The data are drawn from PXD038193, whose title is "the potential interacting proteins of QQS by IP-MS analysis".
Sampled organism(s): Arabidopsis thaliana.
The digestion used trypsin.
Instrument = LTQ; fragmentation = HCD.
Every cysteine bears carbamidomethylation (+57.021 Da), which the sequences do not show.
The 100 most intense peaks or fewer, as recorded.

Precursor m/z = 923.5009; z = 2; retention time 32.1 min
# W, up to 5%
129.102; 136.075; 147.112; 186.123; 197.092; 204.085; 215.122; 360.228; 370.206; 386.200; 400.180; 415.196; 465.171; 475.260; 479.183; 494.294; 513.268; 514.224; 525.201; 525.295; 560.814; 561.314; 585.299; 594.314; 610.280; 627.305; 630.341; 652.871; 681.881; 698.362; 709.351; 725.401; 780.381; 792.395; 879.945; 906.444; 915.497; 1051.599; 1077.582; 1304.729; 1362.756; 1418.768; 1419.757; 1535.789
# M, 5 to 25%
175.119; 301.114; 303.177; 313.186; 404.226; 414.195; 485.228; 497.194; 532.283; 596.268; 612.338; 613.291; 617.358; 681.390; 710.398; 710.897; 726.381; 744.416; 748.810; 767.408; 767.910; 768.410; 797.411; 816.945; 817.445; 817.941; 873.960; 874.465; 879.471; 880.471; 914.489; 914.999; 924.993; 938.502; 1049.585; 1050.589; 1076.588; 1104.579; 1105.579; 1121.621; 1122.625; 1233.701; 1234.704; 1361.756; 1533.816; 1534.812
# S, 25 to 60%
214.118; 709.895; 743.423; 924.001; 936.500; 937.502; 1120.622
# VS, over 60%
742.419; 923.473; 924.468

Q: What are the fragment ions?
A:
m/z 175.119: y1
m/z 303.177: y3
m/z 404.226: y4
m/z 475.260: y5
m/z 532.283: y6
m/z 742.419: y8
m/z 879.471: y9
m/z 936.500: y10
m/z 1049.585: y11
m/z 525.295: y11^2
m/z 1120.622: y12
m/z 560.814: y12^2
m/z 1233.701: y13
m/z 617.358: y13^2
m/z 1304.729: y14
m/z 652.871: y14^2
m/z 1361.756: y15
m/z 681.390: y15^2
m/z 1418.768: y16
m/z 709.895: y16^2
m/z 1533.816: y17
m/z 767.408: y17^2
m/z 816.945: y18^2
m/z 873.960: y19^2
m/z 214.118: b2
m/z 313.186: b3
m/z 485.228: b5
m/z 613.291: b7
m/z 726.381: b8
m/z 797.411: b9
m/z 1104.579: b12
m/z 725.401: y8-NH3
m/z 197.092: b2-NH3
m/z 596.268: b7-NH3
m/z 709.351: b8-NH3
m/z 780.381: b9-NH3
m/z 186.123: a2
m/z 585.299: a7
m/z 1076.588: a12
m/z 914.489: prec-H2O^2
m/z 914.999: prec-NH3^2
m/z 301.114: internal-N[Deamidated]GGA
m/z 215.122: b2 iso1
m/z 561.314: y12^2 iso1
m/z 710.398: y16^2 iso1
m/z 710.897: y16^2 iso2
m/z 743.423: y8 iso1
m/z 767.910: y17^2 iso1
m/z 768.410: y17^2 iso2
m/z 817.445: y18^2 iso1
m/z 817.941: y18^2 iso2
m/z 874.465: y19^2 iso1
m/z 880.471: y9 iso1
m/z 915.497: prec-NH3^2 iso1
m/z 937.502: y10 iso1
m/z 938.502: y10 iso2
m/z 1050.589: y11 iso1
m/z 1051.599: y11 iso2
m/z 1077.582: a12 iso1
m/z 1105.579: b12 iso1
m/z 1121.621: y12 iso1
m/z 1122.625: y12 iso2
m/z 1234.704: y13 iso1
m/z 1362.756: y15 iso1
m/z 1534.812: y17 iso1

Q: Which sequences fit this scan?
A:
1) VNVN[Deamidated]GGAIAIGHPLGATGAR	0.99